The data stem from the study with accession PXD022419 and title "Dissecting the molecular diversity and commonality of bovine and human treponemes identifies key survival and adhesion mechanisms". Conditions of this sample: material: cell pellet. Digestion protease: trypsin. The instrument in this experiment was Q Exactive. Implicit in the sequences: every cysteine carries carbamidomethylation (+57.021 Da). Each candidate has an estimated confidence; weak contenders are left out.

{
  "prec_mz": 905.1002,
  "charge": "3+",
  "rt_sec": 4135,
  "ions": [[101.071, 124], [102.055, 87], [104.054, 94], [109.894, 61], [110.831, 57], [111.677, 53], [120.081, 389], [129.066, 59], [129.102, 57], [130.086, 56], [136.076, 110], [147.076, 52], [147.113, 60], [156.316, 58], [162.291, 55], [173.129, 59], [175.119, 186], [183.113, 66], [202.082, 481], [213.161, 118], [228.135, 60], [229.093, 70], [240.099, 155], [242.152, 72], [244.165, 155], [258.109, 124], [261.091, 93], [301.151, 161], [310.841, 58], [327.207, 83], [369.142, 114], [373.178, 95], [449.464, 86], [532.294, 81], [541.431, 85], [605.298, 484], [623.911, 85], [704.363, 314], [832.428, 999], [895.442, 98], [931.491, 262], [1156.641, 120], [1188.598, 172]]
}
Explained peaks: 175.119: y1 +R, 605.298: y5, 704.363: y6 +V, 832.428: y7 +Q, 931.491: y8 +V, 1188.598: y10 +QE, 213.161: b2 +LV, 327.207: b3 +N, 895.442: b8, 373.178: y3-NH3, 202.082: int NS, 228.135: int VQ, 229.093: int NN, 240.099: int EQ-H2O, 258.109: int EQ, 261.091: int ME, 101.071: Q immonium, 102.055: E immonium, 104.054: M immonium, 120.081: F immonium, 136.076: Y immonium
Top candidate: LVNNYGFSLEQMEQEVQVTNSQR
Assignment confidence: 90%
PTMs: none
Molecular formula: C115H181N33O41S
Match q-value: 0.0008
From protein: N-6 DNA methylase (FUT82_08430, A0A0B7H098)
Residues: 35-57
Neutral mass: 2712.279 Da
Order taken from the database: L1-V2, N4-S8, L9-E13, Q14-E15, T19-Q22